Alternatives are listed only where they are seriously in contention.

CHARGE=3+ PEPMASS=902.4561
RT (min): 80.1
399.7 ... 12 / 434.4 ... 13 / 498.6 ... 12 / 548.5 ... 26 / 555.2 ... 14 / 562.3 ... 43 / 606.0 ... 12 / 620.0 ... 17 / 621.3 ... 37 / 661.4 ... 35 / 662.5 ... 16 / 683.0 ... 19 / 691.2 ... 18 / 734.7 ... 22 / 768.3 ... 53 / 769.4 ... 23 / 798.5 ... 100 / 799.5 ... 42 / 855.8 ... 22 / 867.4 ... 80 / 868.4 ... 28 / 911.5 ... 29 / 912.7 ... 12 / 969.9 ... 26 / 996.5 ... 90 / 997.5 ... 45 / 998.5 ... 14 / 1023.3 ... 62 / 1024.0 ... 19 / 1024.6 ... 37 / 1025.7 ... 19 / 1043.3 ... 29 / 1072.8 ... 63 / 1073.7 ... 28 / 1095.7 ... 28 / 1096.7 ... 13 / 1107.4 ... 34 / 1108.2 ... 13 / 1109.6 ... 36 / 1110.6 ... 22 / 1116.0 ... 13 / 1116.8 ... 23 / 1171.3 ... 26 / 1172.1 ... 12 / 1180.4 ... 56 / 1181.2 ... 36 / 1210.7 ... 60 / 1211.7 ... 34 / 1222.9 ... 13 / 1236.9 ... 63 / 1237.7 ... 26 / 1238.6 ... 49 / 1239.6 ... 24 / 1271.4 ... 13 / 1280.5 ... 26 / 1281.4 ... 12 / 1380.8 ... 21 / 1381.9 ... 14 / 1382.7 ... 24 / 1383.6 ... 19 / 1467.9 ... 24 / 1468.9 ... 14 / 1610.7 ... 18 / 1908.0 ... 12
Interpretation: M[Oxidation]T[Dehydrated]DFGAFVELESGIDALLHVSQISK [0.70] / M[Oxidation]TD[Dehydrated]FGAFVELESGIDALLHVSQISK [0.15]
The doubt is over which residue is modified.
Species: Butyrivibrio fibrisolvens
Observed mass: 2704.346 Da
Peak labels for the leading candidate: y7(2+) 399.7, b8(2+) 434.4, y10(2+) 548.5, y5 562.3, y11(2+) 606.0, b11(2+) 620.0, b6 621.3, y6 661.4, b13-18(2+) 683.0, y13(2+) 691.2, y14(2+) 734.7, b7 768.3, b7+i 769.4, y7 798.5, y7+i 799.5, y16(2+) 855.8, b8 867.4, b8+i 868.4, y8 911.5, y8+i 912.7, y18(2+) 969.9, b9 996.5, b9+i 997.5, b19(2+) 1023.3, y9 1024.6, y9+i 1025.7, y19(2+) 1043.3, b20(2+) 1072.8, y10 1095.7, y10+i 1096.7, y21(2+) 1107.4, b10 1109.6, b10+i 1110.6, b21(2+) 1116.0, b22-18(2+) 1171.3, b22(2+) 1180.4, y11 1210.7, y11+i 1211.7, b23(2+) 1236.9, b11 1238.6, b11+i 1239.6, b24-18(2+) or y24-17(2+) 1271.4, b24(2+) 1280.5, y13 1380.8, y13+i 1381.9, b13 1382.7, b13+i 1383.6, y14 1467.9, y14+i 1468.9, b15 1610.7, b18 1908.0

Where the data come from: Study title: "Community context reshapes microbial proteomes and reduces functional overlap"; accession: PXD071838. Protease for the digest: trypsin. The technique used to fragment the peptides was CID. The fragment scans are low resolution (about ±0.5 m/z).